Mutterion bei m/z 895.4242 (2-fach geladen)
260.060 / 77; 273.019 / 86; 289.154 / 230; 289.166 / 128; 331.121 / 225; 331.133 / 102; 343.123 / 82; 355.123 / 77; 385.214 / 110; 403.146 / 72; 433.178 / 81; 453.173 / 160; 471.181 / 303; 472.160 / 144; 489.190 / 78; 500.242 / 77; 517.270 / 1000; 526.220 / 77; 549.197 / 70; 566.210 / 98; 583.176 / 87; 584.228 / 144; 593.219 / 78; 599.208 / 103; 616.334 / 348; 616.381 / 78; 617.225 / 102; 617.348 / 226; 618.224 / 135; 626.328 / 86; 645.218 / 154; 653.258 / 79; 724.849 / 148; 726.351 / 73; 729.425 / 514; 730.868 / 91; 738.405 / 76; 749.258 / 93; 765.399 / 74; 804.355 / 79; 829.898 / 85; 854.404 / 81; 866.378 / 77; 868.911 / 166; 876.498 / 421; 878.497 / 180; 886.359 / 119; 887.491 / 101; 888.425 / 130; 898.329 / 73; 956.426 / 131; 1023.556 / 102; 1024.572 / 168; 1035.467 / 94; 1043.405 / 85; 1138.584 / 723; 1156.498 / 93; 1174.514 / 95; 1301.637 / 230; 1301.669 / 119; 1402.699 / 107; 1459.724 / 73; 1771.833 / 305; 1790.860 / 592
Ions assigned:
- y2, 289.17
- b3, 331.12
- y3-NH3, 385.21
- b5-H2O, 471.18
- b5-NH3, 472.16
- b5, 489.19
- y4-NH3, 500.24
- y4, 517.27
- y5, 616.33
- y6, 729.43
- y14-NH3^2+, 829.90
- y7, 876.50
- y8, 1023.56
- b9-H2O, 1043.41
- y9, 1138.58
- b10-H2O, 1156.50
- b10, 1174.51
- y10, 1301.64
- y11, 1402.70
- y12, 1459.72
Candidate: NSEGTYDFFLVDLNR, 0.99
Modified residues: none | Theoretical neutral mass: 1788.8319 Da | Explained intensity: 48% | Bond coverage: 10 of 14 | Protein match: Kdo domain containing protein (SAMN05444388_105263, A0A1M5P7I4) | Species: Flavobacterium johnsoniae | Precursor neutral mass: 1788.834 Da

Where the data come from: This sample is of Flavobacterium johnsoniae origin. Recorded for this sample: medium: CYE medium. The proteins were cleaved with trypsin. The peptides were measured on timsTOF Pro.